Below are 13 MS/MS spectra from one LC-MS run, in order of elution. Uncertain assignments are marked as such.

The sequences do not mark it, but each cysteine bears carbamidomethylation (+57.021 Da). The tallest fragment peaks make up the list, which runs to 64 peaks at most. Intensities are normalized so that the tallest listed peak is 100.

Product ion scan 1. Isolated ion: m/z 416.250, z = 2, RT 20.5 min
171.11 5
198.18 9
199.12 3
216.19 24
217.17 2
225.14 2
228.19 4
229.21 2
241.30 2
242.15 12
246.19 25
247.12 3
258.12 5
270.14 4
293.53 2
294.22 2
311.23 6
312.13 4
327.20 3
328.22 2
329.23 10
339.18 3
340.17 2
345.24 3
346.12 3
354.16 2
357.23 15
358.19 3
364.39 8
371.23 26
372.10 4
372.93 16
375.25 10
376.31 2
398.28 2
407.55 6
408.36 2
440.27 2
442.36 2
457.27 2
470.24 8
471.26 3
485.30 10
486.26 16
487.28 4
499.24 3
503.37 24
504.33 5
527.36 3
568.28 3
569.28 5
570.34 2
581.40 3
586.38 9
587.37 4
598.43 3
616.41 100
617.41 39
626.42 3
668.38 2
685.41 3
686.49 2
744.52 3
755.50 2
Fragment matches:
246.19,y2 +VK
375.25,y3 +E
503.37,y4 +Q
616.41,y5 +I
744.52,y6 +K
372.93,y6^2
216.19,b2 +SK
329.23,b3 +I
457.27,b4 +Q
586.38,b5 +E
685.41,b6 +V
228.19,y2-H2O
357.23,y3-H2O
485.30,y4-H2O
486.26,y4-NH3
598.43,y5-H2O
198.18,b2-H2O
311.23,b3-H2O
440.27,b4-NH3
568.28,b5-H2O
569.28,b5-NH3
668.38,b6-NH3
376.31,y3+i
487.28,y4-NH3+i
504.33,y4+i
570.34,b5-NH3+i
587.37,b5+i
617.41,y5+i
Matches:
- SKIQEVK (0.90)

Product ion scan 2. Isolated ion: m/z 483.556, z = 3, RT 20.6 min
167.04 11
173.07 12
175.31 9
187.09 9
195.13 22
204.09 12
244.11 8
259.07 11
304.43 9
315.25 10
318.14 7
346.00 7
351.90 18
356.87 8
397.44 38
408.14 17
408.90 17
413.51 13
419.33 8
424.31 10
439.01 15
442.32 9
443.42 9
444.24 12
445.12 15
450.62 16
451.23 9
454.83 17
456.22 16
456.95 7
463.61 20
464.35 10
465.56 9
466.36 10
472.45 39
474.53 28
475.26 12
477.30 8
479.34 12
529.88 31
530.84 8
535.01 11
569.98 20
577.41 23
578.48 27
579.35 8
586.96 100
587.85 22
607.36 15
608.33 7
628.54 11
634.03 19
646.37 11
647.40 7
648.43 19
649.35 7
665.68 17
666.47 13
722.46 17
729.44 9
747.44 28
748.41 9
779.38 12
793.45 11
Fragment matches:
445.12,y3 +NRR
351.90,y5^2 +EQ
408.14,y6^2 +I
472.45,y7^2 +Q
529.88,y8^2 +D
586.96,y9^2 +N
634.03,b5
Matches:
- EM(+15.99)NDQIEQNRR (0.90)

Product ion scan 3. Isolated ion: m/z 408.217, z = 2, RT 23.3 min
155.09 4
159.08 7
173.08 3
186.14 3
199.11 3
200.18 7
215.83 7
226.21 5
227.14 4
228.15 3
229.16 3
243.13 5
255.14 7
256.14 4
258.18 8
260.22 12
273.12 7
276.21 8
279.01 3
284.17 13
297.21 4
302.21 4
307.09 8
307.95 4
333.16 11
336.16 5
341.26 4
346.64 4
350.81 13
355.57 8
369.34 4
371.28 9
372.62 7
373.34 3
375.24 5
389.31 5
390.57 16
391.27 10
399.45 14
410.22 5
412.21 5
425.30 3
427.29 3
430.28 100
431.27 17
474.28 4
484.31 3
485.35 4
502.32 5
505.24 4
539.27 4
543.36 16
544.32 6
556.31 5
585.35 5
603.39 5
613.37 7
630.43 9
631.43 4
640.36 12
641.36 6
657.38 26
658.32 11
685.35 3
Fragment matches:
276.21,y2 +EK
333.16,y3 +G
430.28,y4 +P
543.36,y5 +L
657.38,y6 +N
159.08,b2 +GT
273.12,b3 +N
258.18,y2-H2O
412.21,y4-H2O
640.36,y6-NH3
255.14,b3-H2O
399.45,precursor-H2O^2
431.27,y4+i
544.32,y5+i
658.32,y6+i
Matches:
- GTNLPGEK (0.85)

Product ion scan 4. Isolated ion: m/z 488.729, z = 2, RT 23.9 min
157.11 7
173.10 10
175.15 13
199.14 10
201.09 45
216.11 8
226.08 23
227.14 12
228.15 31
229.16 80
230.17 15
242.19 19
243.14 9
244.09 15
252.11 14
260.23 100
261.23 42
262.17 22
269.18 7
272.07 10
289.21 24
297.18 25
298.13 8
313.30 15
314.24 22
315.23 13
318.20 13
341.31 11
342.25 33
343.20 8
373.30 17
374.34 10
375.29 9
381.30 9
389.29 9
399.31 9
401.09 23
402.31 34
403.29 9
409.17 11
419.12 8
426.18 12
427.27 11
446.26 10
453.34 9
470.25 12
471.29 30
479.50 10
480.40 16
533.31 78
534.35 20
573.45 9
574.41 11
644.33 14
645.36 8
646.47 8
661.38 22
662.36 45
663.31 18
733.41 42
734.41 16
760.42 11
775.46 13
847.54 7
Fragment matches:
175.15,y1 +R
289.21,y2 +N
402.31,y3 +I
533.31,y4 +M
662.36,y5 +E
733.41,y6 +A
847.54,y7 +N
244.09,b2 +EN
157.11,y1-H2O
644.33,y5-H2O
226.08,b2-H2O
297.18,b3-H2O
426.18,b4-H2O
216.11,a2
403.29,y3+i
534.35,y4+i
663.31,y5+i
734.41,y6+i
Matches:
- ENAEMINR (0.99)

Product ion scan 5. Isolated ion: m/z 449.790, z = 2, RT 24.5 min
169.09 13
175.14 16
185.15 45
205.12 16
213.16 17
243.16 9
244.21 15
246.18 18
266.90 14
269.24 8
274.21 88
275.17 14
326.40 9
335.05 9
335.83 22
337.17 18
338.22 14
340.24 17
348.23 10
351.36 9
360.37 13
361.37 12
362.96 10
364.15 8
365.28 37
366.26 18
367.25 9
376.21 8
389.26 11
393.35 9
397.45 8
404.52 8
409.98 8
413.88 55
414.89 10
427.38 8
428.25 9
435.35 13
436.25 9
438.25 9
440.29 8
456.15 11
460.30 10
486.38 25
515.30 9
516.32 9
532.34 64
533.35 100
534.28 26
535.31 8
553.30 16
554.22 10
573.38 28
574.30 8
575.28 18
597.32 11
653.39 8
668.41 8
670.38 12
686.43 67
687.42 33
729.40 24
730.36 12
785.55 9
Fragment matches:
275.17,y2 +KK
389.26,y3 +N
486.38,y4 +P
573.38,y5 +S
686.43,y6 +L
785.55,y7 +V
393.35,y7^2
213.16,b2 +LV
668.41,y6-H2O
185.15,a2
574.30,y5+i
687.42,y6+i
Matches:
- LVLSPNKK (0.90)

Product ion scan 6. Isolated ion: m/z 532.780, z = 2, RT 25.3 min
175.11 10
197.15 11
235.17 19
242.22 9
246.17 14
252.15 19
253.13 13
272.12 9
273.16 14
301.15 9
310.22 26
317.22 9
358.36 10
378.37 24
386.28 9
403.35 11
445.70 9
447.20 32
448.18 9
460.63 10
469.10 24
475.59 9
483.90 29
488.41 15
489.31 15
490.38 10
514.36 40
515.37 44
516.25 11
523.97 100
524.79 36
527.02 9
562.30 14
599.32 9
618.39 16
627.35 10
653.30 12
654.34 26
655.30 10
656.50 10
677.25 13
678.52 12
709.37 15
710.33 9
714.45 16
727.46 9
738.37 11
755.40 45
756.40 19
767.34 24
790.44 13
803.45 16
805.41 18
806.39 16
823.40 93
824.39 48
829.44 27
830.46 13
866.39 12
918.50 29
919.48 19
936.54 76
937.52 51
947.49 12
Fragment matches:
310.22,y2 +YK
447.20,y3 +H
562.30,y4 +D
709.37,y5 +F
823.40,y6 +N
936.54,y7 +L
242.22,b2 +KL
618.39,b5 +NFD
755.40,b6 +H
918.50,b7 +Y
805.41,y6-H2O
738.37,b6-NH3
523.97,precursor-H2O^2
448.18,y3+i
756.40,b6+i
824.39,y6+i
937.52,y7+i
Matches:
- KLNFDHYK (0.98)

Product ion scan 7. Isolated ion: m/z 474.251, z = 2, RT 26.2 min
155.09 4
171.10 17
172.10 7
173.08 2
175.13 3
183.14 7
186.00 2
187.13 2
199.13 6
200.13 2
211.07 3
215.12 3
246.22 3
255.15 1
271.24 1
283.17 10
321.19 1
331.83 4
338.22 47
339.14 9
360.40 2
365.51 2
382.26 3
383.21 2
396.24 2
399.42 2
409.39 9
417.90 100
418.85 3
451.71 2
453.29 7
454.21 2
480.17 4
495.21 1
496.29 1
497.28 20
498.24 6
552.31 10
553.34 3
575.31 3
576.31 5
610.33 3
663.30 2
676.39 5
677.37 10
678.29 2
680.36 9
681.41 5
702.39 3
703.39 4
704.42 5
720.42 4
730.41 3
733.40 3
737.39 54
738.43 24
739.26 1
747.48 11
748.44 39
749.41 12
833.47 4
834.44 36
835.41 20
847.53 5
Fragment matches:
175.13,y1 +R
338.22,y2 +Y
453.29,y3 +D
552.31,y4 +V
680.36,y5 +Q
737.39,y6 +G
834.44,y7 +P
417.90,y7^2
211.07,b2 +IP
396.24,b4 +GQ
610.33,b6 +VD
663.30,y5-NH3
720.42,y6-NH3
183.14,a2
454.21,y3+i
553.34,y4+i
738.43,y6+i
835.41,y7+i
Matches:
- IPGQVDYR (0.98)

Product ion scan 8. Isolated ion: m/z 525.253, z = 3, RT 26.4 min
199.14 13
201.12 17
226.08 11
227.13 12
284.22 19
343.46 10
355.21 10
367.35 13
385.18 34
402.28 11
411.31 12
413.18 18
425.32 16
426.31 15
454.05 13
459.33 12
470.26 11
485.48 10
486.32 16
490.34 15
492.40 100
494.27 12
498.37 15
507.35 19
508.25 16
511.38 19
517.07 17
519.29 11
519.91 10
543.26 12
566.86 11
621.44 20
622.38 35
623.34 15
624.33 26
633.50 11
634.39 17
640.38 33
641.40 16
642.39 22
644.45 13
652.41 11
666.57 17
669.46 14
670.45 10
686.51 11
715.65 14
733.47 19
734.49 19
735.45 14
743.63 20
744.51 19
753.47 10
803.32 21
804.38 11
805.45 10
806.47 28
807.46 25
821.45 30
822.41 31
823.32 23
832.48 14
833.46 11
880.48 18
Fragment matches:
284.22,y2 +HK
511.38,y4 +NI
640.38,y5 +E
753.47,y6 +I
621.44,y10^2
715.65,y12^2 +GM
470.26,b5
821.45,b8 +YTS
411.31,b8^2
622.38,y5-H2O
641.40,y5+i
Matches:
- SGGMHYTSIENIHK (0.99)

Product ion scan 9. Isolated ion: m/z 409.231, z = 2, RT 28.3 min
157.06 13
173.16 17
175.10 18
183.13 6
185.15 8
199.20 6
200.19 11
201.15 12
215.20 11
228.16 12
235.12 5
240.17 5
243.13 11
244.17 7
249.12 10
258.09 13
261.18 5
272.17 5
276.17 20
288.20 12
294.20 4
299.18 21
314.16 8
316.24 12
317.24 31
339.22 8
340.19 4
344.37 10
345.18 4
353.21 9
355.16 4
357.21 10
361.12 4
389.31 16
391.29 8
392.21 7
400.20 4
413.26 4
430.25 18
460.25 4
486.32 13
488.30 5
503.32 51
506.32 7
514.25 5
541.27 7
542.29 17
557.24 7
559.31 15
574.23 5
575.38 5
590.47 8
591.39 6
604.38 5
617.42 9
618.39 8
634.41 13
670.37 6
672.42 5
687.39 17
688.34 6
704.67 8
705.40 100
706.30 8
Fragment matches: none
Matches: no reliable match

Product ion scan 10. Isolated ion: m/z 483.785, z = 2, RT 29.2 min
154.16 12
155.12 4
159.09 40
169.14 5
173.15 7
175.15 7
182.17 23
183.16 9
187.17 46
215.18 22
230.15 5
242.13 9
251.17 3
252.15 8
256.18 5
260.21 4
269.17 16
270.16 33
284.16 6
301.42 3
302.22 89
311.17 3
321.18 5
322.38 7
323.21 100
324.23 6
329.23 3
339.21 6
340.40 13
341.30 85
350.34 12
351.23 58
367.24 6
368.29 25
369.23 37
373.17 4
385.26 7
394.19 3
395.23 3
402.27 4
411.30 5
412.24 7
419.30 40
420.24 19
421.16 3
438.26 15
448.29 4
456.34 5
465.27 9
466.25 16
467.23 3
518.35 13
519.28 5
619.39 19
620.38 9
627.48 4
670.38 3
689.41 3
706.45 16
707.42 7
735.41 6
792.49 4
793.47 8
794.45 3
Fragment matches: none
Matches: no peptide assigned

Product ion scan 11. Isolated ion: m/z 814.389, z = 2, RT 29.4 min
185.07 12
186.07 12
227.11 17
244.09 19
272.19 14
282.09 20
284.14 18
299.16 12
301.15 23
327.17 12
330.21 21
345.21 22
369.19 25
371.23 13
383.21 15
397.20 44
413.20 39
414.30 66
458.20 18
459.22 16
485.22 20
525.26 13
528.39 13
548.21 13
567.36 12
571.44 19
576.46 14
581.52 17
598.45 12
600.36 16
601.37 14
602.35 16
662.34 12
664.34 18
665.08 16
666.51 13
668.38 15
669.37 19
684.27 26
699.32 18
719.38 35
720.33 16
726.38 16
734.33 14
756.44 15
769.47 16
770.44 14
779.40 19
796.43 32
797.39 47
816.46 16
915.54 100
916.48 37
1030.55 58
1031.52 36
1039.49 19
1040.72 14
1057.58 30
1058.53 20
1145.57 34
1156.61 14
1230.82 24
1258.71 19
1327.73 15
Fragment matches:
662.34,y6
719.38,y7 +G
915.54,y9 +PV
1030.55,y10 +D
1327.73,y13 +PSI
664.34,y13^2
186.07,b2 +AN
301.15,b3 +D
485.22,b5 +PS
598.45,b6 +I
413.20,y4-H2O
414.30,y4-NH3
284.14,b3-NH3
720.33,y7+i
916.48,y9+i
1031.52,y10+i
Matches:
- ANDPSIDPVGACVGQK (0.90)

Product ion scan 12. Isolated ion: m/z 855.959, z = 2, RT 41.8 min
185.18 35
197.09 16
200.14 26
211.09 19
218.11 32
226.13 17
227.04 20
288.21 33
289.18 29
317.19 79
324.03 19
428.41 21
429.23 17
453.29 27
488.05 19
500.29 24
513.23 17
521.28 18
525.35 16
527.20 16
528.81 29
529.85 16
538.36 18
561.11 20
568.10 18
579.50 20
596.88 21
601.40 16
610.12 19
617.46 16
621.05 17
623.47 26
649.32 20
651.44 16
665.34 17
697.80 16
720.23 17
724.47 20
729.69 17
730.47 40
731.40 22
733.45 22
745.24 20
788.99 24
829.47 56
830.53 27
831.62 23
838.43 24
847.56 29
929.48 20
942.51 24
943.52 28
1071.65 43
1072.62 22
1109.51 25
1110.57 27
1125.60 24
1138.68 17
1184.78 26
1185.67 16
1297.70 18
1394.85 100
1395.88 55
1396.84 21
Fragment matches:
288.21,y2 +LR
500.29,y4 +PD
730.47,y6 +TE
829.47,y7 +V
942.51,y8 +I
1071.65,y9 +E
1184.78,y10 +I
1297.70,y11 +L
649.32,y11^2
1394.85,y12 +P
218.11,b2 +CG
317.19,b3 +V
527.20,b5 +PL
200.14,b2-H2O
731.40,y6+i
830.53,y7+i
1072.62,y9+i
1185.67,y10+i
1395.88,y12+i
Matches:
- CGVPLIEIVTEPDLR (0.99)

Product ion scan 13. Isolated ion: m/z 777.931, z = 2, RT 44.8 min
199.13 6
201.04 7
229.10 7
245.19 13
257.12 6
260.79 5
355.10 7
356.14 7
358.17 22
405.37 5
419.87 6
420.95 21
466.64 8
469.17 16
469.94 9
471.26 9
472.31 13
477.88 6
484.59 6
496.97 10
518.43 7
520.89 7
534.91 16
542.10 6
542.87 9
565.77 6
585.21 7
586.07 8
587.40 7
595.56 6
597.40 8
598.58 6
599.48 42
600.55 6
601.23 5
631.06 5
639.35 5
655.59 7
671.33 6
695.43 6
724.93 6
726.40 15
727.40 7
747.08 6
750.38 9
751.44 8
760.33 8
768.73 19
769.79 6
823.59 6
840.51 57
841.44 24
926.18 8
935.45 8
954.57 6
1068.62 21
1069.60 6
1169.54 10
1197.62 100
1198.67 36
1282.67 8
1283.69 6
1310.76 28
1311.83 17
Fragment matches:
245.19,y2 +LL
358.17,y3 +I
597.40,b5
726.40,b6 +E
840.51,b7 +N
420.95,b7^2
1068.62,b9 +PM
534.91,b9^2
1197.62,b10 +E
599.48,b10^2
1310.76,b11 +I
823.59,b7-NH3
768.73,precursor-H2O^2
727.40,b6+i
841.44,b7+i
1069.60,b9+i
1198.67,b10+i
1311.83,b11+i
Matches:
- VRDLLENPMEILL (0.95)

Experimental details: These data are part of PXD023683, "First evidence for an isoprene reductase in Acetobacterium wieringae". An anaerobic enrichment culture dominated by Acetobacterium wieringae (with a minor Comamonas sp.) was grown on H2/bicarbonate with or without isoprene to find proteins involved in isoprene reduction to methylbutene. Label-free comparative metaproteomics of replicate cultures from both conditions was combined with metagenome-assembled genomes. Sample details: organism: enrichment culture (Acetobacterium wieringae and Comamonas sp.); material: cells; medium: H2/bicarbonate minimal medium; treatment: isoprene; time: 10 days. Protease for the digest: trypsin. Fragment spectra were generated by HCD and measured on Orbitrap Fusion Lumos. Fragment m/z values are accurate only to about 0.5.